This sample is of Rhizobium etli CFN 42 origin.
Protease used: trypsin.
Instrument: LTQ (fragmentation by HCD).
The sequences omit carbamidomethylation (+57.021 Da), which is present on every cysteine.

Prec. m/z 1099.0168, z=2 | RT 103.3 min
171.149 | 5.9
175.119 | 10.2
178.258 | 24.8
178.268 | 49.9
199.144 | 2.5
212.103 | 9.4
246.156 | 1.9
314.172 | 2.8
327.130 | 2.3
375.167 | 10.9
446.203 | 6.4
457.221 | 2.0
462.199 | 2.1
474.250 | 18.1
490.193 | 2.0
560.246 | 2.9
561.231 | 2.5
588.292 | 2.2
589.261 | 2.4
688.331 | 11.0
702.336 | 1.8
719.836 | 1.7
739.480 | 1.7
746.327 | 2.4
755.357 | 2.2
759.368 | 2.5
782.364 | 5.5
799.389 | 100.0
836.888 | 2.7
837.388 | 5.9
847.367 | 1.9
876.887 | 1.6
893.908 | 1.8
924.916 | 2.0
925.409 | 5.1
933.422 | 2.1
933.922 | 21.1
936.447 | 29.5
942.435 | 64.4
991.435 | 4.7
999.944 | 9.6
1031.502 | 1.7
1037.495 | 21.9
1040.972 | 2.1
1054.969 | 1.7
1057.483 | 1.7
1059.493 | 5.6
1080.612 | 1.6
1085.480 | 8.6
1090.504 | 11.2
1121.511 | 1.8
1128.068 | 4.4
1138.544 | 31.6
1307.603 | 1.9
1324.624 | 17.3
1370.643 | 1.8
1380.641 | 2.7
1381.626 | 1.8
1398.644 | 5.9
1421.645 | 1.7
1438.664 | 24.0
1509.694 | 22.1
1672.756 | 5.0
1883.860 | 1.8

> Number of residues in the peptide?
Length: 19 residues.

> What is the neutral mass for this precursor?
Taking the proton mass 1.00728 off the m/z and then multiplying by 2 gives 2196.019 Da.

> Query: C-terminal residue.
R = arginine.

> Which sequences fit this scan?
VVDPNYANWTTHPNNPMAR, 99%

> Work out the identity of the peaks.
171.149 a2; 175.119 y1; 199.144 b2; 212.103 internal PN; 246.156 y2; 314.172 b3; 327.130 internal DPN; 375.167 internal PNY; 446.203 internal PNYA; 457.221 y4-NH3; 474.250 y4; 490.193 internal DPNY; 560.246 internal PNYAN; 588.292 y5; 688.331 b6; 702.336 y6; 719.836 y12^2; 746.327 internal PNYANW; 755.357 y13^2; 759.368 b7; 782.364 y7-NH3; 799.389 y7; 836.888 y14^2; 893.908 y15^2; 933.422 y16-H2O^2; 933.922 y16-NH3^2; 936.447 y8; 942.435 y16^2; 991.435 y17-NH3^2; 999.944 y17^2; 1031.502 a9; 1037.495 y9; 1040.972 y18-NH3^2; 1059.493 b9; 1090.504 precursor-NH3^2; 1121.511 y10-NH3; 1138.544 y10; 1307.603 y11-NH3; 1324.624 y11; 1370.643 a12; 1380.641 b12-H2O; 1381.626 b12-NH3; 1398.644 b12; 1421.645 y12-NH3; 1438.664 y12; 1509.694 y13; 1672.756 y14; 1883.860 y16

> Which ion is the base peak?
At m/z 799.389: y7, corresponding to the last 7 residues (PNNPMAR), charge 1+.

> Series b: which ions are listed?
b2, b3, b6, b7, b9 and b12.